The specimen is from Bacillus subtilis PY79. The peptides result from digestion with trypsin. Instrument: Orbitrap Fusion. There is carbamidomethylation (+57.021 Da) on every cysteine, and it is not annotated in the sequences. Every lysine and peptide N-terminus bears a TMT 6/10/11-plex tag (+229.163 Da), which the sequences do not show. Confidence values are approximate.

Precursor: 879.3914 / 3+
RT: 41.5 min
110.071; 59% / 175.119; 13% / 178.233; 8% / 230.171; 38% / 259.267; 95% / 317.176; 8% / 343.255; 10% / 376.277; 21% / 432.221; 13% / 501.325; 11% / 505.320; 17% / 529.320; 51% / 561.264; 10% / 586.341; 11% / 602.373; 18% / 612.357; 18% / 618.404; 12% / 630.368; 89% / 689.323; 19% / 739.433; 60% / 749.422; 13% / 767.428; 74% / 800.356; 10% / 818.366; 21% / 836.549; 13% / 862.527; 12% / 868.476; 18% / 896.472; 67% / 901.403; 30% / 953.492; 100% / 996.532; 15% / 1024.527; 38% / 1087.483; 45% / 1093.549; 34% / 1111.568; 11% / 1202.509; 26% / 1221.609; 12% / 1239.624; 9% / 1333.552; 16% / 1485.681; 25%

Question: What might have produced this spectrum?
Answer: IGETHEGASQMDWM[Oxidation]EQEQER
Estimated confidence: 85%
Other candidates: IGETHEGASQM[Oxidation]DWMEQEQER [15%]
Positional isomers that this scan does not fully resolve.

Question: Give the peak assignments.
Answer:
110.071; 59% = immonium H / 175.119; 13% = y1 / 178.233; 8% = ? / 230.171; 38% = intact tag / 259.267; 95% = ? / 317.176; 8% = ? / 343.255; 10% = b1 / 376.277; 21% = ? / 432.221; 13% = y3 / 501.325; 11% = a3 / 505.320; 17% = ? / 529.320; 51% = b3 / 561.264; 10% = y4 / 586.341; 11% = ? / 602.373; 18% = a4 / 612.357; 18% = b4-H2O / 618.404; 12% = ? / 630.368; 89% = b4 / 689.323; 19% = y5 / 739.433; 60% = a5 / 749.422; 13% = b5-H2O / 767.428; 74% = b5 / 800.356; 10% = y6-H2O / 818.366; 21% = y6 / 836.549; 13% = ? / 862.527; 12% = ? / 868.476; 18% = a6 / 896.472; 67% = b6 / 901.403; 30% = y7-CH4SO / 953.492; 100% = b7 / 996.532; 15% = a8 / 1024.527; 38% = b8 / 1087.483; 45% = y8-CH4SO / 1093.549; 34% = b9-H2O / 1111.568; 11% = b9 / 1202.509; 26% = y9-CH4SO / 1221.609; 12% = b10-H2O / 1239.624; 9% = b10 / 1333.552; 16% = y10-CH4SO / 1485.681; 25% = b12

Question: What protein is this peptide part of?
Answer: Elongation factor G (fusA, P80868), residues 40 to 59.